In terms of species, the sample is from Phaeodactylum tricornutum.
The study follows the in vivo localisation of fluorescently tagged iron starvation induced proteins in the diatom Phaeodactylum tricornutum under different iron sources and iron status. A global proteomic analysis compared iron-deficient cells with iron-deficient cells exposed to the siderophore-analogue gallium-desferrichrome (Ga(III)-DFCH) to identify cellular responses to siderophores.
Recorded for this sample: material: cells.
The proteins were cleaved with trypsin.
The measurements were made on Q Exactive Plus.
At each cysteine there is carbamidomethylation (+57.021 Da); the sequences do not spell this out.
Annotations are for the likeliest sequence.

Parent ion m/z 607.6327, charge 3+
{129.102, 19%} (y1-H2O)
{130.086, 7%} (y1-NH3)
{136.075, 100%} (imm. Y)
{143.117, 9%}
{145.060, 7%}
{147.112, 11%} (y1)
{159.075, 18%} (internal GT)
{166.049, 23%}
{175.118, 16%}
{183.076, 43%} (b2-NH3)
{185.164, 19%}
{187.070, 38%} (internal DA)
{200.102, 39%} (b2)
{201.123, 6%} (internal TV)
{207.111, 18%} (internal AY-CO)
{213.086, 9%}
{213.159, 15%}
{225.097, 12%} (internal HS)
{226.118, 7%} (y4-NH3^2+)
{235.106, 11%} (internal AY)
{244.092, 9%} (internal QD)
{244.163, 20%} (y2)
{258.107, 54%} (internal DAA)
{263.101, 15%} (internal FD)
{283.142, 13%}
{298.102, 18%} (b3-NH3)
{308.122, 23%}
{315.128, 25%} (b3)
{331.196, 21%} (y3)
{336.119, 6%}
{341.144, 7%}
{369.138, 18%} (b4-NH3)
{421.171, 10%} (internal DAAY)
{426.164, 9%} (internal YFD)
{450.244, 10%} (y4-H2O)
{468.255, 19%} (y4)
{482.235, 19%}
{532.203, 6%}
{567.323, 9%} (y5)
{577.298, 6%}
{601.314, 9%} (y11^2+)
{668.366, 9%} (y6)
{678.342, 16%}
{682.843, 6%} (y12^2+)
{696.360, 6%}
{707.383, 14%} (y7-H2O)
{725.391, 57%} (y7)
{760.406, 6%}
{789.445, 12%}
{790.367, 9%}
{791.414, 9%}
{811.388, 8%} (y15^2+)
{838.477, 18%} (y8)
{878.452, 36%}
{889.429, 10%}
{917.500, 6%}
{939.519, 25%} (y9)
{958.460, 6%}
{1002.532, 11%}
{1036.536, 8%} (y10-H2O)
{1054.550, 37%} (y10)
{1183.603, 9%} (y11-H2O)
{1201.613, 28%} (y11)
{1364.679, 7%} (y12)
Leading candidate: AQDAAYFDTLGTVHSPK 0.99
Molecular formula: C81H121N21O27
Calculated monoisotopic mass: 1819.8741 Da
Precursor error: +1.2 ppm
Intensity explained: 72%
Bonds covered: 14 of 16
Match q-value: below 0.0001
Measured neutral mass: 1819.876 Da